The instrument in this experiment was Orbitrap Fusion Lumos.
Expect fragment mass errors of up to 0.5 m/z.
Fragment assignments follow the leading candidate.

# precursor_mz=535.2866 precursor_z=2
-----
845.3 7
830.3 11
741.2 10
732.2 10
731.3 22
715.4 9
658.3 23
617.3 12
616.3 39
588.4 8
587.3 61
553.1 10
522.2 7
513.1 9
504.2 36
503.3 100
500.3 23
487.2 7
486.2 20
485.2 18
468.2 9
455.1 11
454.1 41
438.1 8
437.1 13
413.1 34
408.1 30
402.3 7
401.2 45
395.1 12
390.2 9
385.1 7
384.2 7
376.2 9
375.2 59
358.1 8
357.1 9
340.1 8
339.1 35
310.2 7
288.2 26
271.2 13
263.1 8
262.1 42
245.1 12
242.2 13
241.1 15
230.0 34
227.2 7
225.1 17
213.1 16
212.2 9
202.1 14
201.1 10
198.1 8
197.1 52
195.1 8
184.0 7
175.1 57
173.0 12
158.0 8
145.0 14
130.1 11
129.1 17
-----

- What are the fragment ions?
  y(1) +R	175.1
y(2) +S	262.1
y(3) +L	375.2
y(4) +Q	503.3
y(5) +I	616.3
y(6) +D	731.3
y(7) +N	845.3
b(2) +(-nh3)-QI	225.1
b(3) +N	339.1
b(4) +D	454.1
y(1)-NH3	158.0
y(2)-NH3	245.1
y(4)-H2O	485.2
y(4)-NH3	486.2
b(4)-NH3	437.1
a(2)	197.1
y(3)-H2O or y(6)-H2O 2+	357.1
y(3) isotope	376.2
b(4) isotope	455.1
y(4)-NH3 isotope	487.2
y(4) isotope	504.2
y(5) isotope	617.3
y(6) isotope	732.2

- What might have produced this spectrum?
  (-nh3)-QINDIQLSR
P(correct): 0.99